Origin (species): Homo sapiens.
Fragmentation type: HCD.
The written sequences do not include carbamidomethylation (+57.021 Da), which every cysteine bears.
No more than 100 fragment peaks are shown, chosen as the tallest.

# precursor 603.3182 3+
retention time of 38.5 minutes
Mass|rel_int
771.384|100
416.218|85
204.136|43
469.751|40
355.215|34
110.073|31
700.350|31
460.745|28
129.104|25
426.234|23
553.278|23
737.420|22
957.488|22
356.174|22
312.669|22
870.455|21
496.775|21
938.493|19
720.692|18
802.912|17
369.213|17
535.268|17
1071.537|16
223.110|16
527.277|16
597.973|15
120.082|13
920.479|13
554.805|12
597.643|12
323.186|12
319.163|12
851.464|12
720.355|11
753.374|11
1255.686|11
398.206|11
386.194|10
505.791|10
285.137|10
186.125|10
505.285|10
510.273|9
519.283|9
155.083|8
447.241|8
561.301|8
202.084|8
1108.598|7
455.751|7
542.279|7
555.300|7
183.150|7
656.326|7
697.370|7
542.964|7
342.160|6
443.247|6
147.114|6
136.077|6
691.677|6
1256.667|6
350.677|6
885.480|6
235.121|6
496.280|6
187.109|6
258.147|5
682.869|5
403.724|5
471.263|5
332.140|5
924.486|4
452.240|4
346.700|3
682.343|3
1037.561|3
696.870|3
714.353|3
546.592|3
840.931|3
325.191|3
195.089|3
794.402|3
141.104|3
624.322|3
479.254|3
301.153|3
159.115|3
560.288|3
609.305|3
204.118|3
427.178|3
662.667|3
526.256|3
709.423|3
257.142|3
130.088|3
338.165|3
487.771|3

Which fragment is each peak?
147.114 is y(1) +K; 204.136 is y(2) +G; 319.163 is y(3) +D; 416.218 is y(4) +P; 553.278 is y(5) +H; 700.350 is y(6) +F; 350.677 is y(6)++; 771.384 is y(7) +A; 386.194 is y(7)++; 870.455 is y(8) +V; 957.488 is y(9) +S; 479.254 is y(9)++; 1071.537 is y(10) +N; 186.125 is b(2) +KG; 323.186 is b(3) +H; 527.277 is b(5) +FG; 312.669 is b(6)++ +P; 737.420 is b(7) +I; 369.213 is b(7)++; 851.464 is b(8) +N; 426.234 is b(8)++; 938.493 is b(9) +S; 469.751 is b(9)++; 1037.561 is b(10) +V; 519.283 is b(10)++; 1108.598 is b(11) +A; 554.805 is b(11)++; 696.870 is b(13)++ +FH; 802.912 is b(15)++ +PD; 129.104 is y(1)-H2O; 130.088 is y(1)-NH3; 187.109 is y(2)-NH3; 301.153 is y(3)-H2O; 398.206 is y(4)-H2O; 535.268 is y(5)-H2O; 682.343 is y(6)-H2O; 342.160 is y(6)-NH3++; 753.374 is y(7)-H2O; 452.240 is b(4)-H2O; 920.479 is b(9)-H2O; 460.745 is b(9)-H2O++; 510.273 is b(10)-H2O++; 794.402 is b(15)-NH3++; 709.423 is a(7); 597.643 is precursor-NH3+++; 155.083 is int. GP; 195.089 is int. GH; 202.084 is int. NS; 235.121 is int. HP; 257.142 is int. HF-CO; 258.147 is int. SVA; 285.137 is int. HF; 325.191 is int. PIN; 356.174 is int. AFH; 110.073 is imm(H); 120.082 is imm(F); 597.973 is precursor-NH3+++ iso1

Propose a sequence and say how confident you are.
KGHFGPINSVAFHPDGK
How sure: 99%

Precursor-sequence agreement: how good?
The expected m/z is 603.3128, making the error +9.0 ppm.

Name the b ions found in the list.
b2, b3, b5, b6, b7, b8, b9, b10, b11, b13 and b15.

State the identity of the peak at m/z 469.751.
Peak m/z 469.751 -> b(9)++: the first 9 residues (KGHFGPINS), charge 2+.

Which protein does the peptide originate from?
Eukaryotic translation initiation factor 3 subunit I (EIF3I, Q13347), residues 282 to 298.